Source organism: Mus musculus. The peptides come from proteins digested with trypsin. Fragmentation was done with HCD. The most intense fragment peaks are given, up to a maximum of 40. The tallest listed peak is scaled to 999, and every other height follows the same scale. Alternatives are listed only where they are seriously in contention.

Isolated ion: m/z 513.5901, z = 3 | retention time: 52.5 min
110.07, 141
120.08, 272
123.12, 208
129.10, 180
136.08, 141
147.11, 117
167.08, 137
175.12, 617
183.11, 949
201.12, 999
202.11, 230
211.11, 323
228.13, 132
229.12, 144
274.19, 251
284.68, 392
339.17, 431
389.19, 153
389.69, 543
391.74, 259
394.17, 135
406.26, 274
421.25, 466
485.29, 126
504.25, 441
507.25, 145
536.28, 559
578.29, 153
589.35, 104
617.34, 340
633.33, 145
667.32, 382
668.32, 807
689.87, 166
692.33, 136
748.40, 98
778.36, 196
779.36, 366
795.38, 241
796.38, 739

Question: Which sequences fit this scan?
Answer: (ac)-VDHLANTEINSQR
Match probability: 0.99

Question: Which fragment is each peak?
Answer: {"y1": 175.12, "y4": 504.25, "y5": 617.34, "b5": 578.29, "b4": 507.25, "a2": 229.12, "imm H": 110.07, "b6": 692.33, "b3": 394.17}

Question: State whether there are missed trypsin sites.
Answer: The peptide contains none.

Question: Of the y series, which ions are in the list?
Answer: y1, y4 and y5.

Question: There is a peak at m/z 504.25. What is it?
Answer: The m/z 504.25 peak is y4, meaning the last 4 residues (NSQR), charge 1+.

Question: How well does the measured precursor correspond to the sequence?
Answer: The expected m/z is 513.5901, making the error 0.0 ppm.